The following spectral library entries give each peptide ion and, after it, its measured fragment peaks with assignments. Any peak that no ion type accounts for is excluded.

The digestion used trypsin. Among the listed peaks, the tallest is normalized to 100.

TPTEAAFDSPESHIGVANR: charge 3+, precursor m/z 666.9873
-----
1) 120.081 28 = F immonium
2) 171.113 55 = a2
3) 175.119 23 = y1
4) 181.097 13 = b2-18
5) 185.092 8 = int SP
6) 191.118 9 = int AF-28
7) 199.108 48 = b2
8) 201.087 6 = int EA
9) 203.103 14 = int TE-28
10) 213.087 6 = int TE-18
11) 219.113 6 = int AF
12) 225.098 10 = int SH
13) 227.103 8 = int PE
14) 231.097 24 = int TE
15) 263.103 10 = int FD
16) 282.145 13 = b3-18
17) 284.124 8 = int TEA-18
18) 289.162 6 = y2
19) 300.155 9 = b3
20) 302.135 22 = int TEA
21) 310.140 12 = int PTE-18
22) 314.135 9 = int SPE
23) 328.150 12 = int PTE
24) 334.139 8 = int AFD
25) 360.199 21 = y3
26) 383.719 9 = y7^2
27) 399.188 11 = int PTEA
28) 411.189 8 = b4-18
29) 427.235 10 = y8^2
30) 429.200 11 = b4
31) 459.268 8 = y4
32) 482.225 7 = b5-18
33) 500.234 8 = b5
34) 516.289 100 = y5
35) 540.283 39 = y10^2
36) 553.262 6 = b6-18
37) 571.272 6 = b6
38) 583.799 37 = y11^2
39) 629.372 47 = y6
40) 641.312 13 = y12^2
41) 714.847 15 = y13^2
42) 750.364 13 = y14^2
43) 766.434 20 = y7
44) 785.884 11 = y15^2
45) 853.464 24 = y8
46) 982.506 10 = y9
47) 1079.558 42 = y10
48) 1166.590 18 = y11
49) 1281.616 16 = y12
50) 1428.687 6 = y13
-----
ID confidence: confident, 99%

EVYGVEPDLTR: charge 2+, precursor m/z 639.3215
-----
1) 129.102 15 = int GV-28
2) 136.076 100 = Y immonium
3) 157.097 5 = int GV
4) 158.092 7 = y1-17
5) 175.119 43 = y1
6) 193.097 11 = int YG-28
7) 201.123 68 = a2
8) 211.107 7 = b2-18
9) 221.092 16 = int YG
10) 229.118 20 = b2
11) 276.167 5 = y2
12) 320.160 7 = int VYG
13) 374.169 10 = b3-18
14) 389.251 24 = y3
15) 431.193 9 = b4-18
16) 504.277 4 = y4
17) 601.330 57 = y5
18) 712.362 6 = y6-18
19) 730.369 26 = y6
20) 829.445 12 = y7
21) 886.462 35 = y8
22) 1049.530 31 = y9
-----
ID confidence: confident, 99%

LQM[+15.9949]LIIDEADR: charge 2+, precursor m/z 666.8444
-----
1) 175.119 97 = y1
2) 225.123 22 = b2-17
3) 242.150 75 = b2
4) 361.184 27 = y3
5) 372.158 13 = b3-17
6) 389.185 28 = b3
7) 490.226 49 = y4
8) 605.254 54 = y5
9) 718.337 100 = y6
10) 831.420 74 = y7
11) 944.509 56 = y8
12) 1027.540 93 = y9-64
-----
ID confidence: confident, 99%